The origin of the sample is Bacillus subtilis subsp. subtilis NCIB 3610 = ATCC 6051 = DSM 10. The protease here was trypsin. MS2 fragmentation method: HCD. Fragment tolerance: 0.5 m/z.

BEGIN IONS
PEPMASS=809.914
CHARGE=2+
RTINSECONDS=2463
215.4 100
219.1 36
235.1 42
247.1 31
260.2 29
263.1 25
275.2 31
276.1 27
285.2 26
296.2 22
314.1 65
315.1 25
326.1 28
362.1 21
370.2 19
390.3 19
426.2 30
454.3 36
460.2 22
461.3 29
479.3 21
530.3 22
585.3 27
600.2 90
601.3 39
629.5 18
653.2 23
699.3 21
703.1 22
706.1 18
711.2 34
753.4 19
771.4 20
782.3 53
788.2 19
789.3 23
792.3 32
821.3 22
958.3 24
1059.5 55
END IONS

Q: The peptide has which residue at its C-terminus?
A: K, lysine.

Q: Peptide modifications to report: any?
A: No, none.

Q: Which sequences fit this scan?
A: TIVFVTHDMDEAIK (firm, 99%)

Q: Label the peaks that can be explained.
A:
260.2  y(2)
460.2  y(4)
706.1  y(6)
821.3  y(7)
958.3  y(8)
1059.5  y(9)
530.3  y(9)^2
703.1  y(12)^2
215.4  b(2)
314.1  b(3)
461.3  b(4)
296.2  b(3)-H2O

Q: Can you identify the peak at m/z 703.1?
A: Identity of m/z 703.1: y(12)^2 - the last 12 residues (VFVTHDMDEAIK), charge 2+.

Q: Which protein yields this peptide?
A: Choline transport ATP-binding protein OpuBA (opuBA, Q45460), residues 188 to 201; number of other genes with the same peptide: 1.

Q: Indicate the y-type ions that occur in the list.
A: y2, y4, y6, y7, y8, y9 and y12.

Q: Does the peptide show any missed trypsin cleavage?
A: Missed sites: 0.